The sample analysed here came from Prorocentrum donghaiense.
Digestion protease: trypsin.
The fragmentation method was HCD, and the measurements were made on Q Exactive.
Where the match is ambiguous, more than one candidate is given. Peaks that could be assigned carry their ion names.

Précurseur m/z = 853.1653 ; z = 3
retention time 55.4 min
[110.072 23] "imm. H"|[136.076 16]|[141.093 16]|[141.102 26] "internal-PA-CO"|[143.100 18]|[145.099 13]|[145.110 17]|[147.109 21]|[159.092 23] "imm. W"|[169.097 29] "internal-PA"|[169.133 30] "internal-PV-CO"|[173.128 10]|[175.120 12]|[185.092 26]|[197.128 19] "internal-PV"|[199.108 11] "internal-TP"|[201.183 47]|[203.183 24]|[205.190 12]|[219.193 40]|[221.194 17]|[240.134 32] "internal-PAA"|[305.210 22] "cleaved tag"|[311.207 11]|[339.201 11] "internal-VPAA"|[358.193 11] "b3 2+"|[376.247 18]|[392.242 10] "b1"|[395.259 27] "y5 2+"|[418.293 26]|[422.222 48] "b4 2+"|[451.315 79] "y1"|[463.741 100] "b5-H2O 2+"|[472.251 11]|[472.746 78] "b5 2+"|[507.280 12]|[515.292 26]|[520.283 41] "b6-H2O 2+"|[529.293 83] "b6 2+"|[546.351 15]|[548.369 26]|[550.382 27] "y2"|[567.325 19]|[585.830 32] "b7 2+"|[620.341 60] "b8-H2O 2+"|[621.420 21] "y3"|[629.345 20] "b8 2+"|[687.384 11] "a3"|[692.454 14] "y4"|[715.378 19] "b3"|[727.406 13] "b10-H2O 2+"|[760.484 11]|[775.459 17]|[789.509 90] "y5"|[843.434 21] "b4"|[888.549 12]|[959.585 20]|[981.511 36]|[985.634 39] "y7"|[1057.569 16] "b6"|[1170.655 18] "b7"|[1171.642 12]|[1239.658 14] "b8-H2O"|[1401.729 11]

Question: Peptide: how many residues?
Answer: It has 18 residues.

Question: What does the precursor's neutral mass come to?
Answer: In daltons, 2556.474, from (m/z − 1.00728) × 3.

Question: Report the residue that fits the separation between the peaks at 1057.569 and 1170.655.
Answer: Between the peaks lies a gap of 113.086, matching leucine or isoleucine (L/I), for which the residue mass is 113.084.

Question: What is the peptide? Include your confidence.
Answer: [iTRAQ8plex]-SHWQTLLSLTTPVPAAVK[iTRAQ8plex]
Estimated confidence: near certain, 99%